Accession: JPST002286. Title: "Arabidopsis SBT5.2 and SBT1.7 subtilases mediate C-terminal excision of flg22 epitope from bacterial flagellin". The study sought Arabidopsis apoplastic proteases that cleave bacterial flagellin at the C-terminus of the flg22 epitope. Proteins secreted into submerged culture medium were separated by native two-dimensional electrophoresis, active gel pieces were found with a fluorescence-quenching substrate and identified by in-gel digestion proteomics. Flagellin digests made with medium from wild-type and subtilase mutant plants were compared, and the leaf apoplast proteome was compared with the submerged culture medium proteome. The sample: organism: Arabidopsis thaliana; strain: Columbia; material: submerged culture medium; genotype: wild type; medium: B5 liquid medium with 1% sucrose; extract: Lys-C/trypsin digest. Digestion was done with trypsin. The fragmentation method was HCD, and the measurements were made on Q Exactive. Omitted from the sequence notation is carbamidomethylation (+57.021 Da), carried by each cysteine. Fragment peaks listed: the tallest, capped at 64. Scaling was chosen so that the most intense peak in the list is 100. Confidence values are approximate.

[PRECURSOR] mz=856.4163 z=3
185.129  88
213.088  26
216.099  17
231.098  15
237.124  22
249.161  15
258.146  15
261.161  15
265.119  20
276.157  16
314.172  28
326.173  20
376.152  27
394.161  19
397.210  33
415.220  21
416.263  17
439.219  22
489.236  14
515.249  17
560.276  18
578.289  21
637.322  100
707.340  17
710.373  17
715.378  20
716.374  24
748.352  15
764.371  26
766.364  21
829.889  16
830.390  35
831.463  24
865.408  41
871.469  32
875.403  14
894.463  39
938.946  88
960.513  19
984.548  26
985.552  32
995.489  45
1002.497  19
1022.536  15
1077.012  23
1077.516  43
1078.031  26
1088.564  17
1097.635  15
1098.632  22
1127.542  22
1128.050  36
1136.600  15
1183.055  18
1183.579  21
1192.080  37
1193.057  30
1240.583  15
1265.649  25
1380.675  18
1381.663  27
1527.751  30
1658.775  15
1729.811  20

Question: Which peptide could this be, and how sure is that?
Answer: AIETYIFAMFDENKKEPTYEK - firm, 99%

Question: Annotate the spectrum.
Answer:
  637.322 y5
  938.946 y15^2+
  185.129 b2
  995.489 y16^2+
  1077.516 y17^2+ isotope
  865.408 y14^2+
  894.463 y7
  1192.080 y19^2+
  1128.050 y18^2+ isotope
  397.210 b4-18
  1527.751 y12
  314.172 b3
  376.152 int(ETY-18)
  213.088 int(ET-18)
  764.371 y12^2+
  1265.649 y10
  1077.012 y17^2+
  1127.542 y18^2+
  439.219 y3
  237.124 int(TY-28)
  578.289 b5
  415.220 b4
  766.364 y6
  265.119 int(TY)
  1729.811 y14
  394.161 int(ETY)
  1380.675 y11
  1183.055 y19-18^2+
  560.276 b5-18
  829.889 y13^2+
  276.157 y2
  1136.600 y9
  1022.536 y8
  1658.775 y13
  258.146 y2-18
  231.098 int(ET)
  261.161 int(IF)
  748.352 y6-18